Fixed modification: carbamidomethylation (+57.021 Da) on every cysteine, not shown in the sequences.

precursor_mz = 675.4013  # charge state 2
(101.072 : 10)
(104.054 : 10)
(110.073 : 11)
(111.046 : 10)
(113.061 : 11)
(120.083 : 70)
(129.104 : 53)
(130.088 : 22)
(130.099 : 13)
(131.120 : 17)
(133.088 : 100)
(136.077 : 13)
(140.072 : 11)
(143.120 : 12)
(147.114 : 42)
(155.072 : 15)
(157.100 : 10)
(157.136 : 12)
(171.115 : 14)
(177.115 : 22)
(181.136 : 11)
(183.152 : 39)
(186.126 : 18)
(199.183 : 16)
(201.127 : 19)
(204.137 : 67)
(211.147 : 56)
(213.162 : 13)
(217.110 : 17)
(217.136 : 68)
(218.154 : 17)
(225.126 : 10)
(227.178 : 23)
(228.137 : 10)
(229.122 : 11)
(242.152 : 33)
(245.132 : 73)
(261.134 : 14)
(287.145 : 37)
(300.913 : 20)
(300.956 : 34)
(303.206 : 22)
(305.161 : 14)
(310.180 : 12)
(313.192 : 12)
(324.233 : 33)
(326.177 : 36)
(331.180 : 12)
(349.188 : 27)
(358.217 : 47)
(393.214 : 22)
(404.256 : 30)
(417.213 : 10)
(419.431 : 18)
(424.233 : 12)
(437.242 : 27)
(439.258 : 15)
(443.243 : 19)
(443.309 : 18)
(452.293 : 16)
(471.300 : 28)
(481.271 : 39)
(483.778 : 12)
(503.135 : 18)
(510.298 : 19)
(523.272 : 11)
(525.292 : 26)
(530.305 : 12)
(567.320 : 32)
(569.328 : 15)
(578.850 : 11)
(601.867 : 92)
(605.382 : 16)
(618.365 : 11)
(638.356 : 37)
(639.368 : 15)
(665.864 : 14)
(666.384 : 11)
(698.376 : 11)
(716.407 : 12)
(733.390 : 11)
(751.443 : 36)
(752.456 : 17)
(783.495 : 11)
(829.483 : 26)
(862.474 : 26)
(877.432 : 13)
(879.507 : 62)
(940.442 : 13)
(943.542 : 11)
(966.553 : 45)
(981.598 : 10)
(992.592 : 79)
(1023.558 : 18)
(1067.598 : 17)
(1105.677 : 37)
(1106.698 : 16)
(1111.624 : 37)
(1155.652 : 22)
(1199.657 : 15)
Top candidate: FPLLQLAYTVGK
Match probability: 0.90
Intensity explained: 43%
Bond coverage: 11 of 11
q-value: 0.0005
From protein: 1-deoxy-D-xylulose 5-phosphate reductoisomerase (dxr, A0AAW8R814)
Position in protein: 302-313
Protein's organism: Carnobacterium divergens
Residues whose order the peaks leave open: none
Peaks accounted for:
| m/z | ion |
|---|---|
| 101.072 | immonium Q |
| 120.083 | immonium F |
| 129.104 | y1-H2O |
| 130.088 | y1-NH3 |
| 136.077 | immonium Y |
| 147.114 | y1 |
| 186.126 | y2-H2O |
| 204.137 | y2 |
| 217.136 | a2 |
| 245.132 | b2 |
| 303.206 | y3 |
| 313.192 | int. QLA |
| 324.233 | int. PLL |
| 358.217 | b3 |
| 404.256 | y4 |
| 443.309 | a4 |
| 452.293 | int. PLLQ |
| 471.300 | b4 |
| 567.320 | y5 |
| 601.867 | y11 2+ |
| 638.356 | y6 |
| 751.443 | y7 |
| 783.495 | b7 |
| 862.474 | y8-NH3 |
| 879.507 | y8 |
| 992.592 | y9 |
| 1105.677 | y10 |

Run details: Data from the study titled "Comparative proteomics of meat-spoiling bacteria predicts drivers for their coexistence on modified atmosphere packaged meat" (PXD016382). Experimental condition: material: bacterial cells; medium: meat simulation medium; time: exponential growth phase. The proteins were cleaved with trypsin. Setup: Q Exactive HF-X, HCD.